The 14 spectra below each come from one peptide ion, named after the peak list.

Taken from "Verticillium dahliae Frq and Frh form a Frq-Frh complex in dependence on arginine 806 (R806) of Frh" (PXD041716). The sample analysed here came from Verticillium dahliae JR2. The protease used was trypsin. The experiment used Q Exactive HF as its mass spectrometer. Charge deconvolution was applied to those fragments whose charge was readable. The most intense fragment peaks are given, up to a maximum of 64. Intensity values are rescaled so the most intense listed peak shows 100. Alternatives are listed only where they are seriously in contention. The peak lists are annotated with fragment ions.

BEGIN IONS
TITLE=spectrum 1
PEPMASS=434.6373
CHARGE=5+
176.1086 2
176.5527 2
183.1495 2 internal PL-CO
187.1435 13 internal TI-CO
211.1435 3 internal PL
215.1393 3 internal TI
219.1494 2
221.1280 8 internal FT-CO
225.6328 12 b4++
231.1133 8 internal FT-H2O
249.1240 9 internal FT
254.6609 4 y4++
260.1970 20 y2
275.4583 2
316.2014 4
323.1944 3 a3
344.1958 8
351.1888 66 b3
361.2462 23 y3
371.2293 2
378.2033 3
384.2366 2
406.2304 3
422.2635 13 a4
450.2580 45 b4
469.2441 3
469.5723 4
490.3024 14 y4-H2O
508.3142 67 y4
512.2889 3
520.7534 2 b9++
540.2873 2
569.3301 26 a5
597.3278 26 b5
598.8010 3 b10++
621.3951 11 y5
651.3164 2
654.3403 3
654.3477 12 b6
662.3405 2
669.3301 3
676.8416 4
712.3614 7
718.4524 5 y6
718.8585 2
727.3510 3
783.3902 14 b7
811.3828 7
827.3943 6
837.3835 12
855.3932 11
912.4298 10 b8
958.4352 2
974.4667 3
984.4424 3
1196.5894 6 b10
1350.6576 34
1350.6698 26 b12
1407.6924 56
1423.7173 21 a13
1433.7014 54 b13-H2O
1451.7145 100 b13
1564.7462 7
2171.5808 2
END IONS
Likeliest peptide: RGHVFGEEQRPGTPLFTIK, probability 99%
Precursor neutral mass: 2168.150 Da | Residues the ladder does not order: R1-H3, P11-G12, I18-K19

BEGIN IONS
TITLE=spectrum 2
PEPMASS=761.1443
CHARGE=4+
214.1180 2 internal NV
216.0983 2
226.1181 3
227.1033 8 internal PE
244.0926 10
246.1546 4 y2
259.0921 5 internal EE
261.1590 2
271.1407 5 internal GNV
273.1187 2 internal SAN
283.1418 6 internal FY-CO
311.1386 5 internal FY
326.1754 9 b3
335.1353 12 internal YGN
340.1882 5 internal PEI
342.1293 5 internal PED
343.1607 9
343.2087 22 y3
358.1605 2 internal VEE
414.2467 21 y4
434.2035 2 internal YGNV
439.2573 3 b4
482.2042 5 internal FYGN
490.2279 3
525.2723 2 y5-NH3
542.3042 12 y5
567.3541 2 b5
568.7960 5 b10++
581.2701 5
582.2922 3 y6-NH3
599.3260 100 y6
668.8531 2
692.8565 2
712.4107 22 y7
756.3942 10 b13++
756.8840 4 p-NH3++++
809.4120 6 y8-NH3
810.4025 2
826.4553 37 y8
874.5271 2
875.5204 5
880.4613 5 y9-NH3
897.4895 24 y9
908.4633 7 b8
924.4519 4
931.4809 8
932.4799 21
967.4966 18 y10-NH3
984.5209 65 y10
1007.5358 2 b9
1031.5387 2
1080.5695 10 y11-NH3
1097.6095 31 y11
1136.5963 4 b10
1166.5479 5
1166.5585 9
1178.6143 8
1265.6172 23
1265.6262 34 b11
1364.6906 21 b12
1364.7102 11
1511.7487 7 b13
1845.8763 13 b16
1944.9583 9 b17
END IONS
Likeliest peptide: VPEIKPEDVEEVFYGNVLSANLGQAPAR, probability 99%
Precursor neutral mass: 3040.548 Da | Residues the ladder does not order: V1-E3, P6-D8, Y14-N16, A27-R28

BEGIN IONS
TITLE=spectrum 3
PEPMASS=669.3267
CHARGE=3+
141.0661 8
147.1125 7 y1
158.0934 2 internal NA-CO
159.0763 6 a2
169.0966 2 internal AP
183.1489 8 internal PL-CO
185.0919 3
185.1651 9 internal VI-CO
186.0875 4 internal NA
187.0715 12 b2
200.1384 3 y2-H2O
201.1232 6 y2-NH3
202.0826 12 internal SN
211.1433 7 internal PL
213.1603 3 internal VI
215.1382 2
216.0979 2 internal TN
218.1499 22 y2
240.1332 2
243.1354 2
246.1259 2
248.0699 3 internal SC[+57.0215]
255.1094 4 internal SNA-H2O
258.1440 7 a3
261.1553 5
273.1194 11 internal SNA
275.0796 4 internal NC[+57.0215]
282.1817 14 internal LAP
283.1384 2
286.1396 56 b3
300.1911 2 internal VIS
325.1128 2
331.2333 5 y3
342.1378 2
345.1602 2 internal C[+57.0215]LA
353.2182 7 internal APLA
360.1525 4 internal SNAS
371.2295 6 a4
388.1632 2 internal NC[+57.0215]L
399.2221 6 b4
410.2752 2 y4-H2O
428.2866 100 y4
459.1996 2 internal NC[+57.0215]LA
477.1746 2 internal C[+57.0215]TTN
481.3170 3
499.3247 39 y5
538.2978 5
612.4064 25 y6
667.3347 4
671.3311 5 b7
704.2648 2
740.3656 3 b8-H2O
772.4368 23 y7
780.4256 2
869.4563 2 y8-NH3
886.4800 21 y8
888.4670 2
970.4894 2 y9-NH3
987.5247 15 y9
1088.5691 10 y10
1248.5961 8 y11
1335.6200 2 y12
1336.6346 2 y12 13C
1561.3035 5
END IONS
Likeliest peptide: ADVISNASC[+57.0215]TTNC[+57.0215]LAPLAK, probability 99%
Precursor neutral mass: 2004.958 Da | Residues the ladder does not order: A1-D2, S5-A7

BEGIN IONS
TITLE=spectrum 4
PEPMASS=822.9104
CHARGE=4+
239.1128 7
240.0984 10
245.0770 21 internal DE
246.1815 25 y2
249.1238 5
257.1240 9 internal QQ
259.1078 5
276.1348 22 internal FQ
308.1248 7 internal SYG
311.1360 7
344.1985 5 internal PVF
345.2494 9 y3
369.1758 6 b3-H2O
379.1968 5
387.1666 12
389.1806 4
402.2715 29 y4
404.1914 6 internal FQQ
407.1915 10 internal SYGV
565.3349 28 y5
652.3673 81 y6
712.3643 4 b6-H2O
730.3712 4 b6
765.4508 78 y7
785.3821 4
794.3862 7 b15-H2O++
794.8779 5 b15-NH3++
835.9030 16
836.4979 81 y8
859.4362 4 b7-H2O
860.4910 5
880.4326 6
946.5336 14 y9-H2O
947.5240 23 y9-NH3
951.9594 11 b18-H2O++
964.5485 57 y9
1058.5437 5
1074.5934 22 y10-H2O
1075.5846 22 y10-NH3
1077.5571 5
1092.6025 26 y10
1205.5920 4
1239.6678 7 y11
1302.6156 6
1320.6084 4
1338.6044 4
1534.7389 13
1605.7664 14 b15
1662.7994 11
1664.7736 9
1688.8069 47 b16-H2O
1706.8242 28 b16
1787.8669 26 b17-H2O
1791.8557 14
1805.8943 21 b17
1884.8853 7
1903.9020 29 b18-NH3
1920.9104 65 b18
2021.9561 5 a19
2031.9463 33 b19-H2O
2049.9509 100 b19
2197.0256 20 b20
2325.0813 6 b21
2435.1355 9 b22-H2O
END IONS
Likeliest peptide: EEKPVFFVFHGGSGSTVDEFQQAISYGVVK, probability 99%
Precursor neutral mass: 3287.612 Da | Residues the ladder does not order: E1-F6, F7-S15, V29-K30

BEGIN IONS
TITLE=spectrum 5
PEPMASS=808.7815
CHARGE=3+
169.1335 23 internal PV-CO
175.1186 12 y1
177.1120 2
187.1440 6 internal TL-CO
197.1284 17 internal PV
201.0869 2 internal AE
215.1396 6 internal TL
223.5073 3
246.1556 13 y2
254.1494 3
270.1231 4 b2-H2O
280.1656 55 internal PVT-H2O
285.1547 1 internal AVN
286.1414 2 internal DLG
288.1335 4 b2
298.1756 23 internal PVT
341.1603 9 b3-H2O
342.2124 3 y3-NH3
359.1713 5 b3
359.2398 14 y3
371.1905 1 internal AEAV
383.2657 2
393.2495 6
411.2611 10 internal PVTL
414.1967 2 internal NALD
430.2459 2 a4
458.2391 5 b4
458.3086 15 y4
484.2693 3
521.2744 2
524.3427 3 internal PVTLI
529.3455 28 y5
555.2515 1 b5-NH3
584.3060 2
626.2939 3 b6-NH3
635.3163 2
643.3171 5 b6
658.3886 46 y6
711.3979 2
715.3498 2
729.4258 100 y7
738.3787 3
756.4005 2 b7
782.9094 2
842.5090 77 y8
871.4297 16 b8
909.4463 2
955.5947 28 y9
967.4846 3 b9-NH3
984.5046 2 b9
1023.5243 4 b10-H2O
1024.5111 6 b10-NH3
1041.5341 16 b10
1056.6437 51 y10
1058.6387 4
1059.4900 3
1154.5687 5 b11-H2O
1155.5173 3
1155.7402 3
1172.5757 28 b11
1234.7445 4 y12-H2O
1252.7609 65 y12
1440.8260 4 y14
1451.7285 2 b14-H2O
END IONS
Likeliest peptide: WTAVNALDLGMPVTLIAEAVLAR, probability 99%
Precursor neutral mass: 2423.323 Da | Residues the ladder does not order: W1-T2, N5-A6, P12-V13

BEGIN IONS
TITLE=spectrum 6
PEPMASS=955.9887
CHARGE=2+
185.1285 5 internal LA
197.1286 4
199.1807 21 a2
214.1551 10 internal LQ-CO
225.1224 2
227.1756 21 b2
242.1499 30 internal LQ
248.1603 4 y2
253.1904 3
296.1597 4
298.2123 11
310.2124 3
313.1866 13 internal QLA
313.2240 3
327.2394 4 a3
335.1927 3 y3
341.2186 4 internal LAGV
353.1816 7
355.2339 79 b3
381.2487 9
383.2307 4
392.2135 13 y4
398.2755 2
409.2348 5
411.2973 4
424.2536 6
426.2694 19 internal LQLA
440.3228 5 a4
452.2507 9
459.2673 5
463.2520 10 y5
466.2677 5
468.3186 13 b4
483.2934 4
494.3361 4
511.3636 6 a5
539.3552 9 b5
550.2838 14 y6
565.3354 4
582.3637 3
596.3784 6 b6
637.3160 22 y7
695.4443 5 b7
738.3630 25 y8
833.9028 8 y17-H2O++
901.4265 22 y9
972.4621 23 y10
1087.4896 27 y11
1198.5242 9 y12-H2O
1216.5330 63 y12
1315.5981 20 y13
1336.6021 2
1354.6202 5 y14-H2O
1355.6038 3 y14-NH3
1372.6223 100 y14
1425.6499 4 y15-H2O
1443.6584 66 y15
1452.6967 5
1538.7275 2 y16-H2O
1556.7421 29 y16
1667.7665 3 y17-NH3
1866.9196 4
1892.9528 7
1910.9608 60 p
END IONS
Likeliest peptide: LLQLAGVEDAYTSSAGSTK, probability 99%
Precursor neutral mass: 1909.963 Da | Residues the ladder does not order: T18-K19

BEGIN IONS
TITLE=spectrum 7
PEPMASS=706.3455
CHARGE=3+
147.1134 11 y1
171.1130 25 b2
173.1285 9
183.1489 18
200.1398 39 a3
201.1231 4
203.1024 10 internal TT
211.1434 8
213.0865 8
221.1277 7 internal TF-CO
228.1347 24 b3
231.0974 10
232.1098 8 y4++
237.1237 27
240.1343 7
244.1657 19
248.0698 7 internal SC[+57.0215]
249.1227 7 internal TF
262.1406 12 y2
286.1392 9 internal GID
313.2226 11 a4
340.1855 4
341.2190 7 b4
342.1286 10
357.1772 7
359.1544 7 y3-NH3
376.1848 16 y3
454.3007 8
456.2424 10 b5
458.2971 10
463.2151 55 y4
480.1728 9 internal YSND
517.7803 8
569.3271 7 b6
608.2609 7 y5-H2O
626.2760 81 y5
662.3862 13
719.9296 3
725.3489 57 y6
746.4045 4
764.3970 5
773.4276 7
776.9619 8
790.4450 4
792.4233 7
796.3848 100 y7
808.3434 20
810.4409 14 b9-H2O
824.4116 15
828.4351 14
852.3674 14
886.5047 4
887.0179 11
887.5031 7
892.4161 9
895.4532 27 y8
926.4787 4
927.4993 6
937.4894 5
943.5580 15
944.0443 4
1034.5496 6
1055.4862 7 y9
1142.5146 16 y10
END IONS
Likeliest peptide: AVGIDLGTTFSC[+57.0215]VAVYSNDK, probability 99%
Precursor neutral mass: 2116.015 Da | Residues the ladder does not order: A1-V2, G7-F10

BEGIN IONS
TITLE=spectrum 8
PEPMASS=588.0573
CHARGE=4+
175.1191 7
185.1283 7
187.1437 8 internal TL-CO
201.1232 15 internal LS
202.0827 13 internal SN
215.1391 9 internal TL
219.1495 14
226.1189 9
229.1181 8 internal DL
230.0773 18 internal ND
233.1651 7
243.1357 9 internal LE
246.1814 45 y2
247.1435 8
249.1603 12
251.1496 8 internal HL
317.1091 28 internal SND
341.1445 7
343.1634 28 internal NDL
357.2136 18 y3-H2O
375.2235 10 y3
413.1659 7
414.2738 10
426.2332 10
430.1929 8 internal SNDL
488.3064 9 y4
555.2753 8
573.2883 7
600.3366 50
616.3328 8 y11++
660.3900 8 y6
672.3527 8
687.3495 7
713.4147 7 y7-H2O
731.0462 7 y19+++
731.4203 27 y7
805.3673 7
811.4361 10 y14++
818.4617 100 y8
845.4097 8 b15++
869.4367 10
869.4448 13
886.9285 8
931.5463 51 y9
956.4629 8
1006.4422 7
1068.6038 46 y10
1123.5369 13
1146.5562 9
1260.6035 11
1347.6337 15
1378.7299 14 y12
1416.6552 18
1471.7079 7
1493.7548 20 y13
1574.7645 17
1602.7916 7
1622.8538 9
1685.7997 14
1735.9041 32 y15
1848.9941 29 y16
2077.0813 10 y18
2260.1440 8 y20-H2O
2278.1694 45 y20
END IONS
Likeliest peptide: ASNDLLNKDFYHLSAATLEVK, probability 99%
Precursor neutral mass: 2348.200 Da | Residues the ladder does not order: D4-L5, A16-T17, V20-K21

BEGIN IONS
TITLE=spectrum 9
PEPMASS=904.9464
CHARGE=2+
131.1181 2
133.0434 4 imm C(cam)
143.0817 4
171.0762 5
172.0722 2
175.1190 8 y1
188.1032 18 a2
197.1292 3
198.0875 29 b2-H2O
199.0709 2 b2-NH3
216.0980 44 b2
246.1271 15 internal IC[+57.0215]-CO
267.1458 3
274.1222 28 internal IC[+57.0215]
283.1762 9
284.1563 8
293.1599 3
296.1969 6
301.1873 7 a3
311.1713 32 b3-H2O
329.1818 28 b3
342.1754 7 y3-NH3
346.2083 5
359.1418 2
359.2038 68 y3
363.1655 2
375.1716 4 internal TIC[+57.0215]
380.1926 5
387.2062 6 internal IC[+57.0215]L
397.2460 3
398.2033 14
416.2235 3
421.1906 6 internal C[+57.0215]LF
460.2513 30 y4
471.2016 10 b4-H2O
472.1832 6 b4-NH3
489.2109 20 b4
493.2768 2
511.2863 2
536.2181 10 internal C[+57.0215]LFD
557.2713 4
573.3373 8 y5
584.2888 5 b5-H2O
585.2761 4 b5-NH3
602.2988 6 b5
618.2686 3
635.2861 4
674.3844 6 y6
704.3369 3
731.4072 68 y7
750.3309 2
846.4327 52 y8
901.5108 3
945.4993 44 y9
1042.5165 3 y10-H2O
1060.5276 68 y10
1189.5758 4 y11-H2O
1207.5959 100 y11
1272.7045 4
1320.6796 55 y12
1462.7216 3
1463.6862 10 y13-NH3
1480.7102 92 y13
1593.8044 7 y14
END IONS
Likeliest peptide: NTIC[+57.0215]LFDVDGTLTPSR, probability 99%
Precursor neutral mass: 1807.878 Da | Residues the ladder does not order: N1-T2, P14-S15

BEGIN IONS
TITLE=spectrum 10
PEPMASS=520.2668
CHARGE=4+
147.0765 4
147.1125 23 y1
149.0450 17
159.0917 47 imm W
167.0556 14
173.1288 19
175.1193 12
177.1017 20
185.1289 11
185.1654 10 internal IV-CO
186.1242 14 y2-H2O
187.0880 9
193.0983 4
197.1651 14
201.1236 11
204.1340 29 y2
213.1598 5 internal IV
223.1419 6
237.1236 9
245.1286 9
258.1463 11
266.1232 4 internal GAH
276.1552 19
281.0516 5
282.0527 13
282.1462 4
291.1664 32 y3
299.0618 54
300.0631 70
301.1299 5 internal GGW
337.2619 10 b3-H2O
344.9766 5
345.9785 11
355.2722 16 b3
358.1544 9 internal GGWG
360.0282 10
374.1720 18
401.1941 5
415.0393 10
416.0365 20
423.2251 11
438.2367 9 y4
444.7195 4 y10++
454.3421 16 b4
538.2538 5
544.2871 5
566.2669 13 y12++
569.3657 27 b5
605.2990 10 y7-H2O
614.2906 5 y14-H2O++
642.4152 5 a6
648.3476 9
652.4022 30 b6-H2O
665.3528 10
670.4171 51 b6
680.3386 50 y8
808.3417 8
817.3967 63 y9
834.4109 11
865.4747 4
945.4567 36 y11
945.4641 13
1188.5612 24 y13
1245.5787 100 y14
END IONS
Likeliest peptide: KIIVDTYGGWGAHGGGAFSGK, probability 99%
Precursor neutral mass: 2077.038 Da | Residues the ladder does not order: K1-I3, G14-A17

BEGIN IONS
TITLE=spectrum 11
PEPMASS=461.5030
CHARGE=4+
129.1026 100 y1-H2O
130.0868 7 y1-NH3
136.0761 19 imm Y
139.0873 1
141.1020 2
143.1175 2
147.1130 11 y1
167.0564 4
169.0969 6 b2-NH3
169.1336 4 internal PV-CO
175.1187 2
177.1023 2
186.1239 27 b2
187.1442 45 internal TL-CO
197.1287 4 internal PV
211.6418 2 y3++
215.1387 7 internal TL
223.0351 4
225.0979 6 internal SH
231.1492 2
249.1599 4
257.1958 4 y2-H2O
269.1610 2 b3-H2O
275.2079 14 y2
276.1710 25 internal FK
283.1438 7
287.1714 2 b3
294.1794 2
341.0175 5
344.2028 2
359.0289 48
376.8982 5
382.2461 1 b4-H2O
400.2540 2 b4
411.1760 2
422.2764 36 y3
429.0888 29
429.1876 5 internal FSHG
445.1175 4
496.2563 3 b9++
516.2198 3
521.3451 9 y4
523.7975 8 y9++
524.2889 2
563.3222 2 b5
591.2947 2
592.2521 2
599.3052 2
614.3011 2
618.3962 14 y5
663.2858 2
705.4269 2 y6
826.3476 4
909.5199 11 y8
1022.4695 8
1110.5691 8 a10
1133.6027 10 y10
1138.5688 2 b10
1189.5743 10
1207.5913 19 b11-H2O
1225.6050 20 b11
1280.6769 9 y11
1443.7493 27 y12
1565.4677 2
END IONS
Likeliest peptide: GKTLYFSHGFSPVFKK, probability 99%
Precursor neutral mass: 1841.983 Da | Residues the ladder does not order: G1-K2

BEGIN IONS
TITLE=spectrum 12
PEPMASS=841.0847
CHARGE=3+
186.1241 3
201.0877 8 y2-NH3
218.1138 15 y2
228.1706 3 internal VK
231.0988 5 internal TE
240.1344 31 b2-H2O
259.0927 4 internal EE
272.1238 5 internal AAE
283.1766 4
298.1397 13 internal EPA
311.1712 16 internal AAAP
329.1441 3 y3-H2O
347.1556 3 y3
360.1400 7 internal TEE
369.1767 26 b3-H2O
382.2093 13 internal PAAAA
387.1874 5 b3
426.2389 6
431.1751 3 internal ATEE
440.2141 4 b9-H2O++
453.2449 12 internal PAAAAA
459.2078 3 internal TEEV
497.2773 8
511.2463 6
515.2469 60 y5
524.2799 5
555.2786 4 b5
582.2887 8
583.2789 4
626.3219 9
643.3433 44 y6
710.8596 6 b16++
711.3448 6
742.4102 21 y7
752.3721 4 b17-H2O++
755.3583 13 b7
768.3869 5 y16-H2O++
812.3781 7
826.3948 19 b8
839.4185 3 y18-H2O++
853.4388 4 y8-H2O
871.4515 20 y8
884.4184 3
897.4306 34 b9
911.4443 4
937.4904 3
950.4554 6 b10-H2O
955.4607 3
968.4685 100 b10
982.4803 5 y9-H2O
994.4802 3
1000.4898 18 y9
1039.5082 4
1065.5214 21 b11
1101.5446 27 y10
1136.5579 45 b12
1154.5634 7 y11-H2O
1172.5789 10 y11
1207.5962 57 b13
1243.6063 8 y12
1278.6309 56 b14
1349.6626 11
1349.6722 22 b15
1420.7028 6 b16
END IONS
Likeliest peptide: KEEPAAEAAAPAAAAATEEVKPAEAQ, probability 99%
Precursor neutral mass: 2520.232 Da | Residues the ladder does not order: K1-E3, P4-A5, A6-E7, P22-A23, A25-Q26

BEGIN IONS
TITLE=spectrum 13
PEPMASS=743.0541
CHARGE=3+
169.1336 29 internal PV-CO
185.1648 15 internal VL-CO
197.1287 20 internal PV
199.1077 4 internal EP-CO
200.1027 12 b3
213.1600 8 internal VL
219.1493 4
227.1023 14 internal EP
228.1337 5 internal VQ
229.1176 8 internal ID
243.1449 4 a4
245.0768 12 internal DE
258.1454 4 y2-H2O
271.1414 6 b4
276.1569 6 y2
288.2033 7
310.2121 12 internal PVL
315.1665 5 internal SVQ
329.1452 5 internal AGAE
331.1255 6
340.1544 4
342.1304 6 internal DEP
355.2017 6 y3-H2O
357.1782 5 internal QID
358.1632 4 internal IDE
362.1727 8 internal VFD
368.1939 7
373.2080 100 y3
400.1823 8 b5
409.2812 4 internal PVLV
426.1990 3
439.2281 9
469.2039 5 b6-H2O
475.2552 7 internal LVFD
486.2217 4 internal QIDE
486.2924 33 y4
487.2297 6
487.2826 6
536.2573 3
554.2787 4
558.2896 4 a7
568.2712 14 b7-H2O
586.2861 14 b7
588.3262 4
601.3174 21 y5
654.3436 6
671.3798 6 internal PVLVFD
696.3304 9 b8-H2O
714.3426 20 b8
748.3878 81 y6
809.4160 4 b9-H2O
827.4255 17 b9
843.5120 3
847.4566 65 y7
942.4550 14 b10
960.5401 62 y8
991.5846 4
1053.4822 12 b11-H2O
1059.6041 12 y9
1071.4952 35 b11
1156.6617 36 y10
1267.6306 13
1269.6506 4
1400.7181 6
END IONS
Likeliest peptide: AAGAESVQIDEPVLVFDLPEK, probability 99%
Precursor neutral mass: 2226.140 Da | Residues the ladder does not order: A1-G3, S6-V7, E20-K21

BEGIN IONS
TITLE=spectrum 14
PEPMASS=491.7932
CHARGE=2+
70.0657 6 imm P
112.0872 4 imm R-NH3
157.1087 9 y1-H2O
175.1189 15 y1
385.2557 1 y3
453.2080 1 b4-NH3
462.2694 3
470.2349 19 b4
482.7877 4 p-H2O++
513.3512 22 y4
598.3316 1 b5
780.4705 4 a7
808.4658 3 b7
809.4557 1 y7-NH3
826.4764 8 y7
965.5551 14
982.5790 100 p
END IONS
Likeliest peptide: RPTDKPLR, probability 99%
Precursor neutral mass: 981.572 Da | Residues the ladder does not order: P2-D4, P6-L7